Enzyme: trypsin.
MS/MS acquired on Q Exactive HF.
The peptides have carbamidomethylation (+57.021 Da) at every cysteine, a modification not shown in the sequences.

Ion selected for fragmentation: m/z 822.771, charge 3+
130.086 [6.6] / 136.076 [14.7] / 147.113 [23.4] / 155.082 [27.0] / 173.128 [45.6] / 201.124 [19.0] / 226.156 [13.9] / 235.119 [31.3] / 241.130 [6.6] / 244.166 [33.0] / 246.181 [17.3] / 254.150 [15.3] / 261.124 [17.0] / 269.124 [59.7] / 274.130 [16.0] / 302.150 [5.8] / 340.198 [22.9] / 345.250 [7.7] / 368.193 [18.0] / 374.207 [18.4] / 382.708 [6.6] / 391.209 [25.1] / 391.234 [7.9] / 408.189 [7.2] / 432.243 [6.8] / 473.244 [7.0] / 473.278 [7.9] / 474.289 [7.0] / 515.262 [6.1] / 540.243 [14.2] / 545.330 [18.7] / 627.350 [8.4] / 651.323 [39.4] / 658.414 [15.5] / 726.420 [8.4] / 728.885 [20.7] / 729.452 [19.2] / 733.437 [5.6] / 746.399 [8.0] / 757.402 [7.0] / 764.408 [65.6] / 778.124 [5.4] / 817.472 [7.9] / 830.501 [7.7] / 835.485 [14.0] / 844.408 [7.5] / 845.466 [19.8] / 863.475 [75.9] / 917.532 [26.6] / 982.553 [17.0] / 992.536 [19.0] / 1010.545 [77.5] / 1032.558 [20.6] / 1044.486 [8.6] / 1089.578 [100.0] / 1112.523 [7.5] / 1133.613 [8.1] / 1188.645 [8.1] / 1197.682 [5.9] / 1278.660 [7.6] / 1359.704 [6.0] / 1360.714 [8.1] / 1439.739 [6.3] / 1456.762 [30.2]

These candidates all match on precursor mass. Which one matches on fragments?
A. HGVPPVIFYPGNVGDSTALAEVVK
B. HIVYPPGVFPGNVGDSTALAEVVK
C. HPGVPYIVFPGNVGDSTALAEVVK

Answer: C

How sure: near certain
Peak identities:
1089.578	y11
1010.545	b9
863.475	b8
764.408	b7
269.124	internal PGN
173.128	y3(2+)
651.323	b6
235.119	b2
1456.762	y15
155.082	internal PG
917.532	y9
391.209	b4
147.113	y1
728.885	y15(2+)
1032.558	y10
845.466	b8-H2O
729.452	y7
992.536	b9-H2O
545.330	y5
374.207	internal PYI
368.193	internal PGNV
246.181	y2
982.553	a9
261.124	internal PY
274.130	b3-H2O
658.414	y6
254.150	internal PGV
136.076	immonium Y
540.243	internal PGNVGD
835.485	a8
627.350	internal PGVPYI
1360.714	b13-NH3
1188.645	y12
746.399	b7-H2O
473.278	internal VPYI
830.501	y8
345.250	y3
1278.660	b12
474.289	y4
432.243	b8(2+)
130.086	y1-NH3
382.708	b7(2+)
1439.739	y15-NH3
1359.704	y14
302.150	internal FPG